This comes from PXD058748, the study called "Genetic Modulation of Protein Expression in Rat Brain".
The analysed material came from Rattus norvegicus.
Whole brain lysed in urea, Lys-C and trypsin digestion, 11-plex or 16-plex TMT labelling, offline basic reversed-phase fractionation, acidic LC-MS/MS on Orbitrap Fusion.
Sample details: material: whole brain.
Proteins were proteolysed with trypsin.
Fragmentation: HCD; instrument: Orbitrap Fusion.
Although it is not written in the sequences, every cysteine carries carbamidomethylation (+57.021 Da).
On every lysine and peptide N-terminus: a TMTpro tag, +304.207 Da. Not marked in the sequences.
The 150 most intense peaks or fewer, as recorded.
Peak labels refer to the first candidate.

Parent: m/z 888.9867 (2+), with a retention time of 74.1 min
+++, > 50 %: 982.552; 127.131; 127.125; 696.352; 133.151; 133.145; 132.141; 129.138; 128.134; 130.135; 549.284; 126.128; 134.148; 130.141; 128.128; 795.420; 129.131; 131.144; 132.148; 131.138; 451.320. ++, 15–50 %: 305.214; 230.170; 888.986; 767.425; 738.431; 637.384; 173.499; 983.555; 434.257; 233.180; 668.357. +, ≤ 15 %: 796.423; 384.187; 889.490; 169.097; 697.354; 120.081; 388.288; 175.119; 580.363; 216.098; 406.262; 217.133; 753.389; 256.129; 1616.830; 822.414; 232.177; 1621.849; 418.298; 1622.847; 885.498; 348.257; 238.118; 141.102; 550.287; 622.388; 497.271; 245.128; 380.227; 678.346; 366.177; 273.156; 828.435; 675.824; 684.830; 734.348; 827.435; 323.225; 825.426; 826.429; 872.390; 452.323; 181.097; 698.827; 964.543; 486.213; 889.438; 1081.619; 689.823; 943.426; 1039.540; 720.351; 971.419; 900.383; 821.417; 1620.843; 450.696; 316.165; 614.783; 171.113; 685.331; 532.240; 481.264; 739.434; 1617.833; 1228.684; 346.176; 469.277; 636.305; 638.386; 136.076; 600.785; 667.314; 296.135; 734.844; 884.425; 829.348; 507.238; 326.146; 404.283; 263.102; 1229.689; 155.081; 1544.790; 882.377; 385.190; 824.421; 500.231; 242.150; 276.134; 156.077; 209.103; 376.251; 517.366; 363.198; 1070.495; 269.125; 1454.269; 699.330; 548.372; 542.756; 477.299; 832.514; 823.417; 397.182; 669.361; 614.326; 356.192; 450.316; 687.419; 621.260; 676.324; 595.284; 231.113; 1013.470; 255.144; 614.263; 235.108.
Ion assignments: 451.320 -> y1 +K, 580.363 -> y2 +E, 637.384 -> y3 +G, 738.431 -> y4 +T, 885.498 -> y5 +F, 982.552 -> y6 +P, 1081.619 -> y7 +V, 1228.684 -> y8 +F, 434.257 -> b1 +E, 549.284 -> b2 +D, 696.352 -> b3 +F, 795.420 -> b4 +V, 1039.540 -> b6 +PF, 964.543 -> y6-H2O, 678.346 -> b3-H2O, 406.262 -> a1, 668.357 -> a3, 767.425 -> a4, 888.986 -> p++, 217.133 -> int PF-CO, 235.108 -> int DF-CO, 245.128 -> int PF, 263.102 -> int DF, 346.176 -> int PFT, 532.240 -> int PFTGE, 120.081 -> imm(F), 305.214 -> tag ion, 126.128 -> reporter, 127.125 -> reporter, 127.131 -> reporter, 128.128 -> reporter, 128.134 -> reporter, 129.131 -> reporter, 129.138 -> reporter, 130.135 -> reporter, 130.141 -> reporter, 131.138 -> reporter, 131.144 -> reporter, 132.141 -> reporter, 132.148 -> reporter, 133.145 -> reporter, 133.151 -> reporter, 134.148 -> reporter, 452.323 -> y1 isotope, 550.287 -> b2 isotope, 638.386 -> y3 isotope, 669.361 -> a3 isotope, 697.354 -> b3 isotope, 739.434 -> y4 isotope, 796.423 -> b4 isotope, 889.490 -> p++ isotope, 983.555 -> y6 isotope, 1229.689 -> y8 isotope
Best hit: EDFVPFTGEK, secure, 99%
Mods: only the fixed ones
Elemental formula: C70[13C]14H127N13[15N]4O24
Error: -0.1 ppm
Bond coverage: 9 of 9
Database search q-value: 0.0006
Protein's organism: Rattus norvegicus
Residues whose order the peaks leave open: none